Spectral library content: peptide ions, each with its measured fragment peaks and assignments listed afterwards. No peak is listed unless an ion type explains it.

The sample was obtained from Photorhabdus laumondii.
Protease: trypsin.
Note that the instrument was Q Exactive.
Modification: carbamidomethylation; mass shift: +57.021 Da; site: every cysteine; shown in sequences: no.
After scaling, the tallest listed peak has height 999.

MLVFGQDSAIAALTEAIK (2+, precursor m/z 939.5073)
129.102 Th / 25 y1-H2O
130.086 Th / 23 y1-NH3
147.113 Th / 68 y1
186.088 Th / 28 internal GQ
205.097 Th / 26 internal FG
213.160 Th / 36 internal LV
217.137 Th / 486 a2
219.150 Th / 113 internal VF-CO
244.093 Th / 36 internal QD
245.132 Th / 999 b2
247.145 Th / 78 internal VF
260.197 Th / 46 y2
301.115 Th / 38 internal GQD
304.165 Th / 25 internal VFG
331.234 Th / 73 y3
333.156 Th / 67 internal FGQ
344.201 Th / 488 b3
448.183 Th / 96 internal FGQD
460.277 Th / 62 y4
463.275 Th / 40 a4
491.271 Th / 34 b4
561.326 Th / 159 y5
656.860 Th / 25 y13-H2O 2+
674.410 Th / 144 y6
745.448 Th / 186 y7
758.903 Th / 23 y15-H2O 2+
767.914 Th / 28 y15 2+
791.371 Th / 30 b7
816.485 Th / 407 y8
929.571 Th / 243 y9
949.444 Th / 37 b9
1000.609 Th / 159 y10
1087.639 Th / 228 y11
1202.667 Th / 323 y12
1204.598 Th / 24 b12
1313.693 Th / 61 y13-NH3
1330.720 Th / 121 y13
1370.724 Th / 44 y14-NH3
1387.748 Th / 503 y14
1517.788 Th / 30 y15-NH3
1534.814 Th / 384 y15
1633.881 Th / 69 y16
ID confidence: firm, 99%

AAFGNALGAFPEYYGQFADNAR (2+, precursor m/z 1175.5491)
175.119 Th / 55 y1
243.109 Th / 49 internal GNA
246.156 Th / 218 y2
319.140 Th / 74 internal FGN
347.171 Th / 34 b4
360.199 Th / 171 y3
390.175 Th / 101 internal AFGN
444.187 Th / 113 b5-NH3
461.214 Th / 85 b5
475.230 Th / 37 y4
504.257 Th / 33 a6
515.224 Th / 162 b6-NH3
532.251 Th / 150 b6
546.259 Th / 53 y5
617.343 Th / 33 a7
628.310 Th / 123 b7-NH3
645.336 Th / 46 b7
685.331 Th / 115 b8-NH3
693.332 Th / 73 y6
694.327 Th / 36 y6 isotope
702.359 Th / 49 b8
755.385 Th / 53 b9-H2O
756.370 Th / 136 b9-NH3
773.395 Th / 96 b9
878.412 Th / 138 y8
902.452 Th / 42 b10-H2O
903.442 Th / 74 b10-NH3
920.462 Th / 63 b10
1041.474 Th / 109 y9
1204.539 Th / 110 y10
1333.573 Th / 45 y11
1413.612 Th / 48 y12-NH3
1430.636 Th / 999 y12
1577.705 Th / 356 y13
1578.702 Th / 394 y13 isotope
1648.746 Th / 123 y14
1649.737 Th / 161 y14 isotope
1705.765 Th / 480 y15
1706.760 Th / 607 y15 isotope
1818.847 Th / 152 y16
1819.845 Th / 217 y16 isotope
1889.892 Th / 45 y17
1890.879 Th / 64 y17 isotope
ID confidence: firm, 99%

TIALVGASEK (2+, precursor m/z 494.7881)
72.082 Th / 35 immonium V
74.061 Th / 32 a1
84.082 Th / 14 immonium K-NH3
86.097 Th / 152 immonium L/I
102.056 Th / 11 immonium E
129.103 Th / 28 y1-H2O
147.113 Th / 20 y1
157.134 Th / 36 internal IA-CO
185.129 Th / 44 internal IA
187.144 Th / 999 a2
215.139 Th / 277 b2
268.166 Th / 11 b3-H2O
276.155 Th / 13 y2
286.177 Th / 124 b3
341.220 Th / 13 internal ALVG
363.188 Th / 60 y3
399.262 Th / 20 b4
434.225 Th / 26 y4
491.247 Th / 149 y5
590.315 Th / 153 y6
703.400 Th / 96 y7
756.426 Th / 14 y8-H2O
774.436 Th / 472 y8
ID confidence: firm, 99%

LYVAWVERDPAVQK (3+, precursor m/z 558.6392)
129.102 Th / 173 y1-H2O
130.086 Th / 90 y1-NH3
136.076 Th / 999 immonium Y
143.118 Th / 60 internal VA-CO
147.113 Th / 160 y1
159.092 Th / 141 immonium W
171.113 Th / 60 internal VA
213.087 Th / 40 internal DP
228.135 Th / 42 internal VQ
235.144 Th / 88 internal YV-CO
249.160 Th / 919 a2
257.161 Th / 147 y2-H2O
258.122 Th / 35 internal AW
258.144 Th / 224 y2-NH3
263.139 Th / 41 internal YV
275.171 Th / 156 y2
277.155 Th / 389 b2
334.175 Th / 29 internal YVA
357.191 Th / 39 internal VAW
374.240 Th / 67 y3
376.223 Th / 46 b3
396.225 Th / 30 internal PAVQ
521.289 Th / 49 y9 2+
525.306 Th / 35 y5-NH3
542.330 Th / 374 y5
614.329 Th / 138 y10 2+
649.847 Th / 306 y11 2+
699.380 Th / 434 y12 2+
780.913 Th / 153 y13 2+
813.457 Th / 31 y7
942.503 Th / 60 y8
1041.568 Th / 80 y9
1227.654 Th / 40 y10
1298.687 Th / 37 y11
ID confidence: firm, 99%

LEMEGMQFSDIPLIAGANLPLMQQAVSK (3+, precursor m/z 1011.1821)
211.144 Th / 171 internal IP
234.145 Th / 161 y2
243.109 Th / 46 internal GAN
243.134 Th / 89 b2
314.146 Th / 48 internal AGAN
324.228 Th / 85 internal IPL
333.214 Th / 39 y3
395.269 Th / 44 internal PLIA
404.251 Th / 46 y4
427.231 Th / 93 internal QQAV
470.243 Th / 38 internal PLMQ
501.277 Th / 149 y9 2+
503.218 Th / 36 b4
532.310 Th / 58 y5
598.307 Th / 43 internal PLMQQ
660.369 Th / 75 y6
669.339 Th / 71 internal PLMQQA
691.281 Th / 62 b6
791.410 Th / 105 y7
819.337 Th / 76 b7
904.494 Th / 51 y8
966.406 Th / 65 b8
984.524 Th / 33 y9-NH3
1001.546 Th / 999 y9
1114.633 Th / 93 y10
1150.467 Th / 38 b10-H2O
1168.466 Th / 156 b10
1228.675 Th / 147 y11
1263.539 Th / 54 b11-H2O
1281.551 Th / 264 b11
1299.711 Th / 46 y12
1339.711 Th / 43 y13-NH3
1356.733 Th / 164 y13
1427.770 Th / 114 y14
1491.687 Th / 110 b13
ID confidence: firm, 99%

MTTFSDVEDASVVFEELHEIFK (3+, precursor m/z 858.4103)
187.108 Th / 164 internal SV
201.124 Th / 135 internal VE-CO
205.101 Th / 561 a2
215.085 Th / 439 b2-H2O
221.129 Th / 650 internal TF-CO
229.119 Th / 121 internal VE
233.096 Th / 447 b2
249.123 Th / 225 internal TF
294.181 Th / 312 y2
316.134 Th / 759 b3-H2O
334.142 Th / 125 b3
350.135 Th / 125 internal FSD
407.267 Th / 137 y3
451.184 Th / 116 internal TFSD
536.310 Th / 212 y4
596.307 Th / 190 y9 2+
673.370 Th / 305 y5
774.409 Th / 118 y13 2+
831.922 Th / 109 y14 2+
832.426 Th / 127 y14 2+ isotope
896.447 Th / 215 y15 2+
896.946 Th / 261 y15 2+ isotope
915.500 Th / 267 y7
945.975 Th / 166 y16 2+
1003.501 Th / 182 y17 2+
1044.538 Th / 429 y8
1047.009 Th / 456 y18 2+
1171.062 Th / 150 y20 2+
1191.607 Th / 999 y9
1290.674 Th / 844 y10
1389.748 Th / 261 y11
1476.778 Th / 437 y12
1547.811 Th / 162 y13
1662.848 Th / 180 y14
1663.853 Th / 203 y14 isotope
1791.894 Th / 185 y15
ID confidence: firm, 99%